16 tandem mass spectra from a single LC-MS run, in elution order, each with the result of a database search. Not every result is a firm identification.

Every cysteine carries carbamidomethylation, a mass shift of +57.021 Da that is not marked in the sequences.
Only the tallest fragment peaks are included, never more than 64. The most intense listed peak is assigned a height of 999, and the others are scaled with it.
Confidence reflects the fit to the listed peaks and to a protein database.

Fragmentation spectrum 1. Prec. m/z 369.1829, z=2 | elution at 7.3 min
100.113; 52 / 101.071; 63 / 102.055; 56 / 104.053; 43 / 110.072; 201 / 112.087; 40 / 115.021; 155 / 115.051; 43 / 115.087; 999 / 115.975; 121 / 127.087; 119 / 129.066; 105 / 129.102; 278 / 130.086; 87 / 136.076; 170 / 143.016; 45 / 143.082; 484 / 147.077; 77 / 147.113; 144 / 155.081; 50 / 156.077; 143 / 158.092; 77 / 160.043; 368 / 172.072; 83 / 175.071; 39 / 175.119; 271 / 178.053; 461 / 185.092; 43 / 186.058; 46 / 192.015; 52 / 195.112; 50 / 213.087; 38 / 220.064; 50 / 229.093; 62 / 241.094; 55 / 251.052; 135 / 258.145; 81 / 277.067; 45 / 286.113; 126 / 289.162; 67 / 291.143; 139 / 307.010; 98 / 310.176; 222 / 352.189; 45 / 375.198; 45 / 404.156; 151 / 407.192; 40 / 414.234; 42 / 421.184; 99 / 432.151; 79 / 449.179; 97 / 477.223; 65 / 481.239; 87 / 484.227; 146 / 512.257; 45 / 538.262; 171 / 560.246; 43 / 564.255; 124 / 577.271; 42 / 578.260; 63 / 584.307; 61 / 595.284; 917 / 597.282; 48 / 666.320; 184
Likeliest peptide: AAGGGNYK
Est. probability: 99%
Peak labels:
ion	m/z
y1	147.113
y2	310.176
y4	481.239
y5	538.262
y6	595.284
y7	666.320
b2	143.082
y1-H2O	129.102
y1-NH3	130.086
y3-NH3	407.192
y6-NH3	578.260
a2	115.087
internal AG-CO	101.071
internal GG	115.051
internal AG	129.066
internal GN	172.072
internal GGN	229.093
internal GGGN	286.113
imm. Y	136.076

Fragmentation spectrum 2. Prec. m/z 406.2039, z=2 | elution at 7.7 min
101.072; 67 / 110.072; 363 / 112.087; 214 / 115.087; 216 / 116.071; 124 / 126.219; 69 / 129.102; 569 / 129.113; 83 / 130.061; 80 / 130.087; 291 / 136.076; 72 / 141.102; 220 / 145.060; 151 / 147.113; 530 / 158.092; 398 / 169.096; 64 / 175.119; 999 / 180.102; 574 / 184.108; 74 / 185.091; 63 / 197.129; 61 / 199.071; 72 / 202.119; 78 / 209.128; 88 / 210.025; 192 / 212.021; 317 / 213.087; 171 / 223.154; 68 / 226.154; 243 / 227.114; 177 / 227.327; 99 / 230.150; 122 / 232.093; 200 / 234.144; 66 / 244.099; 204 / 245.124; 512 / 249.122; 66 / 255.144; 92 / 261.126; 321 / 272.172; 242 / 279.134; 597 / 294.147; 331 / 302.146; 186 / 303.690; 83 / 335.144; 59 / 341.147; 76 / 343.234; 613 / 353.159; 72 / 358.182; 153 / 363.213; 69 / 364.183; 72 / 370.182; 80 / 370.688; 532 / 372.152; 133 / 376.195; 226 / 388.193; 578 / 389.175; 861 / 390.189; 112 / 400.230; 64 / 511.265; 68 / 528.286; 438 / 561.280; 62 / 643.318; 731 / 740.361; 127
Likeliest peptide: APDQQPR
Est. probability: 90%
Peak labels:
ion	m/z
y1	175.119
y2	272.172
y3	400.230
y4	528.286
y5	643.318
y6	740.361
y6(2+)	370.688
b2	169.096
y1-NH3	158.092
y2-NH3	255.144
y4-NH3	511.265
a2	141.102
internal PDQ	341.147
internal DQQ	372.152
imm. Q	101.072
imm. R-NH3	112.087
imm. R	129.113

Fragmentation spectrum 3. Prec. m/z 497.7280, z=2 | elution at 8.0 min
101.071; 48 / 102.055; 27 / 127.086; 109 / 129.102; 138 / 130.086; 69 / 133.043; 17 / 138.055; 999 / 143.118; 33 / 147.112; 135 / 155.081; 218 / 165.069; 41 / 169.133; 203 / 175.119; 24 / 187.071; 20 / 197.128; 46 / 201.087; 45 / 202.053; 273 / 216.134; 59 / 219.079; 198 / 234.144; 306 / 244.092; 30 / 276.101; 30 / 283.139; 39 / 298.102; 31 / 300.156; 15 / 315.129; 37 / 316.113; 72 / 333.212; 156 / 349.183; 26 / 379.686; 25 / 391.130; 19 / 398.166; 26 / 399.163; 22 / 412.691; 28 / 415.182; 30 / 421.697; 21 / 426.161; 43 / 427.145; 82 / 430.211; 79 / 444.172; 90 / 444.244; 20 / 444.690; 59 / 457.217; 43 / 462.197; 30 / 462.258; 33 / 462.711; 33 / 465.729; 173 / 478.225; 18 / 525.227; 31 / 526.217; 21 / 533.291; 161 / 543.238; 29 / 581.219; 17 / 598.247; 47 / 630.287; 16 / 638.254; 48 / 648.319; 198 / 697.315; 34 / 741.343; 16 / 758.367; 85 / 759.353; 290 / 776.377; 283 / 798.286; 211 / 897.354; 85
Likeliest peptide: AM(+15.99)QDAEVSK
Est. probability: 99%
Peak labels:
ion	m/z
y1	147.112
y2	234.144
y3	333.212
y4	462.258
y5	533.291
y6	648.319
y7	776.377
b2	219.079
y1-H2O	129.102
y1-NH3	130.086
y2-H2O	216.134
y4-H2O	444.244
y7-H2O	758.367
y7-NH3	759.353
y7-H2O(2+)	379.686
b2-CH4SO	155.081
b3-CH4SO	283.139
b4-CH4SO	398.166
b6-CH4SO	598.247
b7-CH4SO	697.315
prec-CH4SO(2+)	465.729
internal DAE-H2O	298.102
internal AEV	300.156
internal QDA	315.129
internal DAE	316.113
internal M(+15.99)QD	391.130
internal DAEV	415.182
internal QDAE	444.172
imm. Q	101.071
imm. E	102.055

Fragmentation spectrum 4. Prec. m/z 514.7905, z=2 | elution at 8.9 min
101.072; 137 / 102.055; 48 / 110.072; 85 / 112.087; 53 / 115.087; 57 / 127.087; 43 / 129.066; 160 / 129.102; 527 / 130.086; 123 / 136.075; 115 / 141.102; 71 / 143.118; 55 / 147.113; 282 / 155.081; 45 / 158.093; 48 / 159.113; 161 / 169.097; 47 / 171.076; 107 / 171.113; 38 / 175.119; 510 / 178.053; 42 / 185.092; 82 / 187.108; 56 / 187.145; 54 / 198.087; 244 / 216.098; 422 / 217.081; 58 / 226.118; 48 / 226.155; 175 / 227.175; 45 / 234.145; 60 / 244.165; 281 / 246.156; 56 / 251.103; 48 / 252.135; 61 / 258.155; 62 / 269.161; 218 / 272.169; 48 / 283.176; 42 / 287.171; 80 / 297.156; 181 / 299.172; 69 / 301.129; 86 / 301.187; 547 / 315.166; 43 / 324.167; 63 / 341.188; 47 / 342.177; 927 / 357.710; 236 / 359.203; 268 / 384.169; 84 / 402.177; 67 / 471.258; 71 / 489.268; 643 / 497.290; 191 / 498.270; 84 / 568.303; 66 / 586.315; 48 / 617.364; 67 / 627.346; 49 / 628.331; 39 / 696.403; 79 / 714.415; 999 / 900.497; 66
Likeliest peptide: GASVPKPTGSK
Est. probability: 99%
Peak labels:
ion	m/z
y1	147.113
y2	234.145
y5	489.268
y6	617.364
y7	714.415
y7(2+)	357.710
b2	129.066
b3	216.098
b4	315.166
y1-H2O	129.102
y1-NH3	130.086
y5-H2O	471.258
y7-H2O	696.403
b3-H2O	198.087
b4-H2O	297.156
a2	101.072
a4	287.171

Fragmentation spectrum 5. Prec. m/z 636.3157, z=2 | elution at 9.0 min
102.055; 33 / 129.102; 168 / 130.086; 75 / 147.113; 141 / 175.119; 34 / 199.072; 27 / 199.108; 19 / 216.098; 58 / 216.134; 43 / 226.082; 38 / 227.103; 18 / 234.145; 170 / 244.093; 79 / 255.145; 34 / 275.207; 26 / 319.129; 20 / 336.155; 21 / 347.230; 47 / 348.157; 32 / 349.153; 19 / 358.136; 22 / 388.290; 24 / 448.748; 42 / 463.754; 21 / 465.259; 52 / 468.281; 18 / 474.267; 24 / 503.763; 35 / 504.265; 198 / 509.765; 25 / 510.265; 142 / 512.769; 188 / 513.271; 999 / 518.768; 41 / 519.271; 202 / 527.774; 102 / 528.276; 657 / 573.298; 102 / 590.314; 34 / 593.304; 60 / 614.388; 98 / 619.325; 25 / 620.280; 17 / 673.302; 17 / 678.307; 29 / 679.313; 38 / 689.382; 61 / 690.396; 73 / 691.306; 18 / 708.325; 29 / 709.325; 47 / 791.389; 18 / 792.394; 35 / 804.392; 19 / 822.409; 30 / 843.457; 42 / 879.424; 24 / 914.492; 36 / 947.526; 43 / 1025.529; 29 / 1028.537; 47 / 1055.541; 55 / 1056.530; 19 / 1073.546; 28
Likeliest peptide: NENANDPELKK
Est. probability: 90%
Peak labels:
ion	m/z
y1	147.113
y2	275.207
y3	388.290
y5	614.388
y7	843.457
y8	914.492
y9	1028.537
b2	244.093
b3	358.136
y1-H2O	129.102
y1-NH3	130.086
y8-H2O(2+)	448.748
b2-H2O	226.082
a2	216.098
imm. E	102.055

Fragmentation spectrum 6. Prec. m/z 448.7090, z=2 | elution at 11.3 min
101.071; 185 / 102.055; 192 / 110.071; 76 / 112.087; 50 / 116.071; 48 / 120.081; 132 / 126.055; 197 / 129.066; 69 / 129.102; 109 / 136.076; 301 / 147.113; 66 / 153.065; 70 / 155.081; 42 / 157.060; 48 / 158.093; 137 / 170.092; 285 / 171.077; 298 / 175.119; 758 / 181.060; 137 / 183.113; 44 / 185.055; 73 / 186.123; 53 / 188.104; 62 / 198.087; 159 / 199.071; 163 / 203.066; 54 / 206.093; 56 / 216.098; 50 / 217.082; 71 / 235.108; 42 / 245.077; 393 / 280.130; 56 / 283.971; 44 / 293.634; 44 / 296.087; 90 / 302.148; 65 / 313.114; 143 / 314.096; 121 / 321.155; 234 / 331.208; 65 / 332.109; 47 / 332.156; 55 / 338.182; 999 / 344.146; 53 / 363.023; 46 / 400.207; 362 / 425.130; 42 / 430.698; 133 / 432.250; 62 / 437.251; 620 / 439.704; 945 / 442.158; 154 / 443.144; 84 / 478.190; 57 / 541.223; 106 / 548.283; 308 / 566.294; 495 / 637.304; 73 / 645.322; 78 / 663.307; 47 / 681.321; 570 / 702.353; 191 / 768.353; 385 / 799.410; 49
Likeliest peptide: QSDEVYR
Est. probability: 99%
Peak labels:
ion	m/z
y1	175.119
y2	338.182
y3	437.251
y4	566.294
y5	681.321
y6	768.353
b2	216.098
y1-NH3	158.093
y2-NH3	321.155
y4-H2O	548.283
y5-H2O	663.307
y5-H2O(2+)	332.156
b2-H2O	198.087
b2-NH3	199.071
b3-H2O	313.114
b3-NH3	314.096
b4-H2O	442.158
b4-NH3	443.144
b5-H2O	541.223
a1	101.071
a2	188.104
prec-H2O(2+)	439.704
internal SD-H2O	185.055
internal SD	203.066
internal DE-CO	217.082
internal DE	245.077
internal SDE	332.109
internal DEV	344.146
imm. E	102.055
imm. R-NH3	112.087
imm. Y	136.076

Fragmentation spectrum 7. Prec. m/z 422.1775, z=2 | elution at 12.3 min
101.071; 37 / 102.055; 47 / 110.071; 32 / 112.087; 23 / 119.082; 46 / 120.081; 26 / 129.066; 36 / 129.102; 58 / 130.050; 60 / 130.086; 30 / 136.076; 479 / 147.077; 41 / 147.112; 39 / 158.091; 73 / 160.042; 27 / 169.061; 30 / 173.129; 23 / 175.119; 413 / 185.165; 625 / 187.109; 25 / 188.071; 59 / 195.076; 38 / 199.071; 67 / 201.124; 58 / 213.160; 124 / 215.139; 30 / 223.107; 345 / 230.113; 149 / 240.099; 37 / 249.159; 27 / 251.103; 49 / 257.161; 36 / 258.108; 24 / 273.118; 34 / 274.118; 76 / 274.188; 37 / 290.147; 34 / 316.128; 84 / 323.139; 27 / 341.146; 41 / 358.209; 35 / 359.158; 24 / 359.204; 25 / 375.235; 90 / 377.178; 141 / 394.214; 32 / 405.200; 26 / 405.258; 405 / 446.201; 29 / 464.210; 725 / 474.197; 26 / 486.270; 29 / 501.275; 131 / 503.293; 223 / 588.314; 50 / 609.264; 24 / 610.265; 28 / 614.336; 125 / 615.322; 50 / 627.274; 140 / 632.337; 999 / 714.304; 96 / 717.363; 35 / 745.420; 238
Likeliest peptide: (+42.01)-SSYSSDR
Est. probability: 99%
Peak labels:
ion	m/z
y1	175.119
y2	290.147
y3	377.178
y4	464.210
y5	627.274
y6	714.304
b1	130.050
y1-NH3	158.091
y2-NH3	273.118
y4-H2O	446.201
y5-H2O	609.264
b2-H2O	199.071
a1	102.055
imm. R-NH3	112.087
imm. Y	136.076

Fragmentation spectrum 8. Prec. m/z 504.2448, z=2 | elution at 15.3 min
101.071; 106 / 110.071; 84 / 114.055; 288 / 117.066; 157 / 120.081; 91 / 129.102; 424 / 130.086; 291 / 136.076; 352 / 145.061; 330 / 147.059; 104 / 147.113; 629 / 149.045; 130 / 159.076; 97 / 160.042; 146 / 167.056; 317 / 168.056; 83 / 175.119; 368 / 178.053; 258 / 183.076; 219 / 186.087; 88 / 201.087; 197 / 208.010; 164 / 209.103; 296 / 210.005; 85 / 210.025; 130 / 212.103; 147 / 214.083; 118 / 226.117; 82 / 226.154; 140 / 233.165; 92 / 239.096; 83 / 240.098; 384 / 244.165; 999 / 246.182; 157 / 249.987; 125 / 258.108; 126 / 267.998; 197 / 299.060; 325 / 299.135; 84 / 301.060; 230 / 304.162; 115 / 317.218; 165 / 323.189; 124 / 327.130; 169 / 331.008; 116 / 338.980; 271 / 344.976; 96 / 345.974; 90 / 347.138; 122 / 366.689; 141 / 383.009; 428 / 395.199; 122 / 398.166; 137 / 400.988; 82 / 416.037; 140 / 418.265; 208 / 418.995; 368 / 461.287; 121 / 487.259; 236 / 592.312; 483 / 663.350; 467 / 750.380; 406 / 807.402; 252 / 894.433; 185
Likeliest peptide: unknown

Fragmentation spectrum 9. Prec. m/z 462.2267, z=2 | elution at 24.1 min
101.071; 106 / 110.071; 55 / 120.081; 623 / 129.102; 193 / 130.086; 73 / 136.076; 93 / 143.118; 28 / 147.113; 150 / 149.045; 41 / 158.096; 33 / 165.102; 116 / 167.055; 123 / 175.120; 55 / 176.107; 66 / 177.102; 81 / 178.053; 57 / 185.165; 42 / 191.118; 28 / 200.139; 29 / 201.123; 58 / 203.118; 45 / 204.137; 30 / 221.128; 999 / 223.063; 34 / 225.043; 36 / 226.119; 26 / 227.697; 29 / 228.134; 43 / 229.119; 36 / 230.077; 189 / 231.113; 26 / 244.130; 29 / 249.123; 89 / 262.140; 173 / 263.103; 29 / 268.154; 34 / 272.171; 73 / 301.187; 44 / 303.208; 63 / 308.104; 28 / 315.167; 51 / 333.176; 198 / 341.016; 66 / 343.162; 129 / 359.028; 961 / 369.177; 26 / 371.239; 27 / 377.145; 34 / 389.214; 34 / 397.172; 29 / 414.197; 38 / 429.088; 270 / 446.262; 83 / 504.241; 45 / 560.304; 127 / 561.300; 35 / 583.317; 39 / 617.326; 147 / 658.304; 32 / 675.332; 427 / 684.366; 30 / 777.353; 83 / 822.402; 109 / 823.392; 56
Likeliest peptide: TFDNIDAK
Est. probability: 75%
Peak labels:
ion	m/z
y1	147.113
y3	333.176
y4	446.262
y5	560.304
y6	675.332
y7	822.402
b2	249.123
y1-H2O	129.102
y1-NH3	130.086
y2-H2O	200.139
y2-NH3	201.123
y3-H2O	315.167
y6-NH3	658.304
b2-H2O	231.113
a2	221.128
internal NI	228.134
internal ID	229.119
internal DN	230.077
internal FD	263.103
internal DNI	343.162
internal FDN	377.145
internal NIDA	414.197
imm. F	120.081

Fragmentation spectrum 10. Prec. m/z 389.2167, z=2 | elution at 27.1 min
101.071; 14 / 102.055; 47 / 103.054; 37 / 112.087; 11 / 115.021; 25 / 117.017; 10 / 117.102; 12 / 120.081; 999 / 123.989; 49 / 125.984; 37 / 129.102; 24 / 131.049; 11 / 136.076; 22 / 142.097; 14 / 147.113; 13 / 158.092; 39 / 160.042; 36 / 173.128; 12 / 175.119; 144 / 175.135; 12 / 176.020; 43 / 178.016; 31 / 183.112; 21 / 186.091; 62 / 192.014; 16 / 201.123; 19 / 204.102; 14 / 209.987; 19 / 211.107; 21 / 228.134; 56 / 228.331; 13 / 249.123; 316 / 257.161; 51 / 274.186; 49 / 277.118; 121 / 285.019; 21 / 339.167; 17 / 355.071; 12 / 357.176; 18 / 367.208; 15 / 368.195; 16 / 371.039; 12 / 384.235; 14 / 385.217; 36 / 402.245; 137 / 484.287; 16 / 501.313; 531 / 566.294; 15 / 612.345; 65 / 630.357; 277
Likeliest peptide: unassigned

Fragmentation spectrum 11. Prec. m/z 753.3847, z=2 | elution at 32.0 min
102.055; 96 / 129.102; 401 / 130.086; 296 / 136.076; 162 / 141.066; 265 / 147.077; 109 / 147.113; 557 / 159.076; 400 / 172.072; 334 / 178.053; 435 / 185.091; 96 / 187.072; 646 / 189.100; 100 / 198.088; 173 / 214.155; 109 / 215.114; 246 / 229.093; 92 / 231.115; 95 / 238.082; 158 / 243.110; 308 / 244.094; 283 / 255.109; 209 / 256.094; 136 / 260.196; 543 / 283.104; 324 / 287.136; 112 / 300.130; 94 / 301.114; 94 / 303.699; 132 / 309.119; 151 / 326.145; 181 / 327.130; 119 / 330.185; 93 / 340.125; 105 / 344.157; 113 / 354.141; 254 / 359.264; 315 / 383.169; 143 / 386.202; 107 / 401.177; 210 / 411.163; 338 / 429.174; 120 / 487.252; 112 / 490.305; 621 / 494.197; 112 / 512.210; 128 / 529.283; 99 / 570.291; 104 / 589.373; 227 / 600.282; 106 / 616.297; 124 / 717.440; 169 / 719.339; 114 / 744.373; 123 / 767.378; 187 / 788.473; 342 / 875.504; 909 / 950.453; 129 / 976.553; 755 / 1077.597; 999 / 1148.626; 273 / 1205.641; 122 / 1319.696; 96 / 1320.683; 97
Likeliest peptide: GEGGGATTSAQVMVIK
Est. probability: 99%
Peak labels:
ion	m/z
y1	147.113
y2	260.196
y3	359.264
y4	490.305
y5	589.373
y6	717.440
y7	788.473
y8	875.504
y9	976.553
y10	1077.597
y11	1148.626
y12	1205.641
y14	1319.696
b2	187.072
b3	244.094
b4	301.114
b6	429.174
y1-H2O	129.102
y1-NH3	130.086
b4-H2O	283.104
b5-H2O	340.125
b6-H2O	411.163
b7-H2O	512.210
a2	159.076
a6	401.177
prec-H2O(2+)	744.373
internal GGG	172.072
internal VM	231.115
internal GGGA	243.110
internal SAQ	287.136
internal VMV	330.185
internal SAQV	386.202
imm. E	102.055

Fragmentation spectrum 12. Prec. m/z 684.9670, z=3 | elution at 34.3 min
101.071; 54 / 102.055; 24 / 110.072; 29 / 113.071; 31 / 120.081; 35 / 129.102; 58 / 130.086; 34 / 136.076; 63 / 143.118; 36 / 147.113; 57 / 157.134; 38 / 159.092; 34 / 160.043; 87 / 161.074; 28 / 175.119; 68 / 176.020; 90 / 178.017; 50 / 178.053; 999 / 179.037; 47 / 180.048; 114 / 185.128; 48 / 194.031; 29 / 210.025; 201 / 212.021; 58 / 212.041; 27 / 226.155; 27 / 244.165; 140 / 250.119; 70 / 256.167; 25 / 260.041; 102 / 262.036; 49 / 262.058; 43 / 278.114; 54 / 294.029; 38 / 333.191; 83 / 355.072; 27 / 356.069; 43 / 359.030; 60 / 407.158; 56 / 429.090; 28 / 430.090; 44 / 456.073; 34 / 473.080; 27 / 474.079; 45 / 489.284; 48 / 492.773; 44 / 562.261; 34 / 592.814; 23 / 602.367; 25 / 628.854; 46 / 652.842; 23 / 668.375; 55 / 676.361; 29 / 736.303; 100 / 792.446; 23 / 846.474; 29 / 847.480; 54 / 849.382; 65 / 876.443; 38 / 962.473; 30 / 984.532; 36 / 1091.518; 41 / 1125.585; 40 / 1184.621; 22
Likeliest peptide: GSQCQAASSGNECNLGVWK
Est. probability: 90%
Peak labels:
ion	m/z
y1	147.113
y2	333.191
y4	489.284
y5	602.367
y7	876.443
y1-H2O	129.102
y1-NH3	130.086
imm. Q	101.071
imm. E	102.055
imm. W	159.092

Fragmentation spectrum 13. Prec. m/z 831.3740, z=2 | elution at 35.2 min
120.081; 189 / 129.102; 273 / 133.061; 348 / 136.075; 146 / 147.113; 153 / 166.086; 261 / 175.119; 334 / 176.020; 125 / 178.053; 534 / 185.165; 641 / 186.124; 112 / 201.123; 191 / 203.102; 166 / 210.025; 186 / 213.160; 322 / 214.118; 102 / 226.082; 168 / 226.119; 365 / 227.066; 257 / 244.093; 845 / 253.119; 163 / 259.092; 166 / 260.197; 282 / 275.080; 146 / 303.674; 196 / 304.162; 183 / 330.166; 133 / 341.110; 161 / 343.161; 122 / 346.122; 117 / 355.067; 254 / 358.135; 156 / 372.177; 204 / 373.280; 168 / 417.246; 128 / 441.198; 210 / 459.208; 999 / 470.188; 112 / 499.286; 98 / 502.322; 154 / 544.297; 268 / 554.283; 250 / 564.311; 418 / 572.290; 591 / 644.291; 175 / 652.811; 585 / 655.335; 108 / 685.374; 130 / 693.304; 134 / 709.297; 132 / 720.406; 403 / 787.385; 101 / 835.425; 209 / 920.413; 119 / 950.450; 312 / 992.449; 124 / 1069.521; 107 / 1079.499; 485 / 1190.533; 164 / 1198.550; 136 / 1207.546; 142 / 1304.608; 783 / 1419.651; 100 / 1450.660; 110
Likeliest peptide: DQNPQEDDGVFIER
Est. probability: 99%
Peak labels:
ion	m/z
y1	175.119
y2	304.162
y3	417.246
y4	564.311
y6	720.406
y7	835.425
y8	950.450
y9	1079.499
y10	1207.546
y11	1304.608
y11(2+)	652.811
b2	244.093
b3	358.135
y10-NH3	1190.533
y11-NH3(2+)	644.291
b2-H2O	226.082
b2-NH3	227.066
b3-NH3	341.110
internal PQED	470.188
imm. F	120.081

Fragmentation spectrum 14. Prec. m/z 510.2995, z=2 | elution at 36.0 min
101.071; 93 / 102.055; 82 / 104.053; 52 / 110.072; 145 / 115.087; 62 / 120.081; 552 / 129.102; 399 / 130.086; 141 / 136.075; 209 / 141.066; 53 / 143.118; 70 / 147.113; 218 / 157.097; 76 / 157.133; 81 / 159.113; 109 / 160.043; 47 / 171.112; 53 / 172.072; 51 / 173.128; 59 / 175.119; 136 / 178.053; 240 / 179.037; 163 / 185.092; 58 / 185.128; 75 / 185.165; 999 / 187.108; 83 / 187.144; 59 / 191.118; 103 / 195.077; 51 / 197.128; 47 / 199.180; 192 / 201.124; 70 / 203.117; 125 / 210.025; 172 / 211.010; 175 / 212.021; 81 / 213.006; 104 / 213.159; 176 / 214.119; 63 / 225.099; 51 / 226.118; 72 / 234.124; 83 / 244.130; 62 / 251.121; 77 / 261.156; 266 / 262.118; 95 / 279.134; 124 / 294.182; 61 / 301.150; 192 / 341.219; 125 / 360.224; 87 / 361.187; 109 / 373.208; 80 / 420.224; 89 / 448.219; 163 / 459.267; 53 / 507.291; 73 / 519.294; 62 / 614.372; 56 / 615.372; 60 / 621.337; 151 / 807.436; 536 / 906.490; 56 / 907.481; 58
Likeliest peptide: LVSVNFVNK
Est. probability: 99%
Peak labels:
ion	m/z
y1	147.113
y2	261.156
y3	360.224
y4	507.291
y5	621.337
y7	807.436
b2	213.159
y1-H2O	129.102
y1-NH3	130.086
y2-NH3	244.130
a2	185.165
internal SVN	301.150
internal VNF	361.187
internal SVNF	448.219
imm. F	120.081

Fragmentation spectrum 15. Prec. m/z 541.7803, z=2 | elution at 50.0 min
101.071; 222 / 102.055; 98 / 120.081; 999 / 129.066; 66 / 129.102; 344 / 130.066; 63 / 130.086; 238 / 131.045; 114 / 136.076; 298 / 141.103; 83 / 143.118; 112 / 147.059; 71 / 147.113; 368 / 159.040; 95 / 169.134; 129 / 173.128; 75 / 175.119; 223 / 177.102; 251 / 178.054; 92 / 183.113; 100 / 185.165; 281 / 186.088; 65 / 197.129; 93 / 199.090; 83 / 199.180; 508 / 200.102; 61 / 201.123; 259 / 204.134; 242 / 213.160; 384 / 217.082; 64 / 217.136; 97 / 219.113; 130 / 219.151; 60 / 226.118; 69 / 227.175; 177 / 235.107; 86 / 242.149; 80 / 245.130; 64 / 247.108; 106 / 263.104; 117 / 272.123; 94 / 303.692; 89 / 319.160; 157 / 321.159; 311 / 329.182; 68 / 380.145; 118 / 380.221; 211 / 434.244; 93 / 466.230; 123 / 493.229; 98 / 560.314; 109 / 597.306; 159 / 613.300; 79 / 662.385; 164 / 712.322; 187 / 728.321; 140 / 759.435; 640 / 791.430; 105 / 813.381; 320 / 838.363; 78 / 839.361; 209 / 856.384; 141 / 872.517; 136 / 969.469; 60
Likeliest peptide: unknown

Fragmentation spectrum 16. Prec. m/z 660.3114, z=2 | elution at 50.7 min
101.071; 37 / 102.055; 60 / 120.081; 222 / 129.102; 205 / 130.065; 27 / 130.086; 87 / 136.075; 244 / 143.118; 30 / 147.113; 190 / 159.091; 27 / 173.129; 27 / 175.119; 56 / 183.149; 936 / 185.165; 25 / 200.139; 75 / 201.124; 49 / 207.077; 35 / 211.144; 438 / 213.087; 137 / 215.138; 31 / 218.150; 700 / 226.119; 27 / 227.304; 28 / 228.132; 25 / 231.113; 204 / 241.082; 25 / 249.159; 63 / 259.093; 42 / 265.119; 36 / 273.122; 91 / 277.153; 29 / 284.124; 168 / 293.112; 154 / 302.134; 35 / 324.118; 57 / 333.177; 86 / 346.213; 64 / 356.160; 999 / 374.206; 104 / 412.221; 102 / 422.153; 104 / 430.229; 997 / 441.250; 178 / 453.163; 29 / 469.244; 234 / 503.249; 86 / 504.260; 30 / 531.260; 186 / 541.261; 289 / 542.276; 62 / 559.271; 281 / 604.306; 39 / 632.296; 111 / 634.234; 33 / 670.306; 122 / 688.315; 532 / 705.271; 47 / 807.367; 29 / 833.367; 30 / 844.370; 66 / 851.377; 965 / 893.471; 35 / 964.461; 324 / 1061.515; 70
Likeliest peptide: (-17.03)-QFPLYEEPDAK
Est. probability: 99%
Peak labels:
ion	m/z
y1	147.113
y2	218.150
y3	333.177
y4	430.229
y5	559.271
y6	688.315
y7	851.377
y8	964.461
y9	1061.515
y9(2+)	531.260
b3	356.160
b4	469.244
y1-H2O	129.102
y1-NH3	130.086
y2-H2O	200.139
y2-NH3	201.124
y4-H2O	412.221
y5-H2O	541.261
y6-H2O	670.306
y7-H2O	833.367
a2	231.113
a4	441.250
internal PL-CO	183.149
internal PL	211.144
internal PD	213.087
internal EE-H2O	241.082
internal LY-CO	249.159
internal EE	259.093
internal YE-CO	265.119
internal LY	277.153
internal PDA	284.124
internal YE	293.112
internal PLY	374.206
internal YEE	422.153
internal PLYE	503.249
internal PLYEE	632.296
imm. Q	101.071
imm. E	102.055
imm. F	120.081
imm. Y	136.075

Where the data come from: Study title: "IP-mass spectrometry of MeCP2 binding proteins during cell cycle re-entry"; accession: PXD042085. This sample is of Mus musculus origin. Total protein (1 mg) immunoprecipitated overnight at 4 °C with anti-MeCP2 or IgG, captured on Dynabeads, then analysed by LC-MS/MS on a Q Exactive. The sample: strain: NIH3T3; material: cells; time: 9 hours. Protease used: trypsin. Measured on Q Exactive.